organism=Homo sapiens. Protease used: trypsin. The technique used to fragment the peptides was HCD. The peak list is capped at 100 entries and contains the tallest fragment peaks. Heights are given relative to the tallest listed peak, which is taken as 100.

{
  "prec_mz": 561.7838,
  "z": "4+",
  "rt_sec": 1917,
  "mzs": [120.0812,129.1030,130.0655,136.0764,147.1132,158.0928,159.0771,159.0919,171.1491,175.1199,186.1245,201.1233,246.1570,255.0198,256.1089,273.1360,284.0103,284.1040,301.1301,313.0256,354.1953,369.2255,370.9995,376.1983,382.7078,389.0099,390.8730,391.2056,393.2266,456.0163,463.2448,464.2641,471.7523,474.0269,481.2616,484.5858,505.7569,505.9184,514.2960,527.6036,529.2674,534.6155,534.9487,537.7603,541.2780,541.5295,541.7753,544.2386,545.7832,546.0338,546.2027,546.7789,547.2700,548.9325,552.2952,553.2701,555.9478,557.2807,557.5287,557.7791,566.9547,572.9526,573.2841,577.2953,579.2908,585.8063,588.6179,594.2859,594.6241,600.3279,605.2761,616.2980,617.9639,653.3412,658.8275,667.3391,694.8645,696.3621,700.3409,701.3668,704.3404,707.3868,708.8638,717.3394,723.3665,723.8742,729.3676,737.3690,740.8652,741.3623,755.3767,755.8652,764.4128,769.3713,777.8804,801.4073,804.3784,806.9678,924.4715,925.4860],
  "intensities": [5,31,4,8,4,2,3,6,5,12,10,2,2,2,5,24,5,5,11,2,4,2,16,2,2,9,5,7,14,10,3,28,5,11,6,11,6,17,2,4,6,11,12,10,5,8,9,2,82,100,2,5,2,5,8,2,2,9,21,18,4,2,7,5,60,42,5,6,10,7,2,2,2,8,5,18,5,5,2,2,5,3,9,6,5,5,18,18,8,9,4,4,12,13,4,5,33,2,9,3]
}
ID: RKWEEGRIDYM(ox)GKDAFAR 99%
Modifications: oxidation on M11; Chemical formula: C98H150N30O29S; Precursor error: +6.9 ppm; Share of listed intensity explained: 60%; Protein match: Glycogenin-2 (GYG2, O15488); Location: 474-491; Taxon: Homo sapiens; Measured neutral mass: 2243.106 Da; Residues the ladder does not order: R1-E4, G6-R7, I8-D9
Peak annotations:
175.12	y1
246.16	y2
393.23	y3
464.26	y4
579.29	y5
707.39	y6
354.20	y6^2
764.41	y7
382.71	y7^2
537.76	y9^2
505.92	y13^3
548.93	y14^3
600.33	b4
729.37	b5
471.75	b7^2
585.81	b9^2
390.87	b9^3
667.34	b10^2
740.87	b11^2
769.37	b12^2
555.95	b13^3
594.29	b14^3
617.96	b15^3
158.09	y1-17
376.20	y3-17
505.76	y9-64^2
924.47	b7-18
463.24	b7-17^2
577.30	b9-17^2
658.83	b10-17^2
545.78	parent-64^4
557.28	parent-18^4
557.53	parent-17^4
120.08	imm F
136.08	imm Y
159.09	imm W
391.21	b9^3+i
546.03	parent-64^4+i
557.78	parent-17^4+i
594.62	b14^3+i
741.36	b11^2+i